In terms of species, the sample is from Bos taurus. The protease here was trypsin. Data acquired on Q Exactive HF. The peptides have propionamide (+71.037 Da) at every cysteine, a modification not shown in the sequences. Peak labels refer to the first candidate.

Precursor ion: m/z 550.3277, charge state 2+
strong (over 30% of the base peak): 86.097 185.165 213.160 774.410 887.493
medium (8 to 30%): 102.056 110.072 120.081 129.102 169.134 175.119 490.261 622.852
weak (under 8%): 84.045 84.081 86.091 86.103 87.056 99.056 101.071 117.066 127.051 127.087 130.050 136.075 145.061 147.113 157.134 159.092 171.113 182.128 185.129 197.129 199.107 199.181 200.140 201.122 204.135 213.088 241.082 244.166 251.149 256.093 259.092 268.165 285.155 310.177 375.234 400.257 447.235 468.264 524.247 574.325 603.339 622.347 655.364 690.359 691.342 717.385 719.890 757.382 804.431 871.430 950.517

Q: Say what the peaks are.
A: 175.119 (y1 +R); 375.234 (y3 +LS); 490.261 (y4 +D); 603.339 (y5 +I); 717.385 (y6 +N); 774.410 (y7 +G); 887.493 (y8 +I); 213.160 (b2 +VL); 757.382 (y7-NH3); 185.165 (a2); 171.113 (internal-IG); 201.122 (internal-LS); 285.155 (internal-IGN); 86.097 (L/I immonium); 87.056 (N immonium)

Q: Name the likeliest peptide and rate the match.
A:
1. VLIGNIDLSR | 0.99

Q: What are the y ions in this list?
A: y1, y3, y4, y5, y6, y7 and y8.

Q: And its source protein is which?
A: Xaa-Pro aminopeptidase 2 (XPNPEP2, E1B735), residues 481 to 490.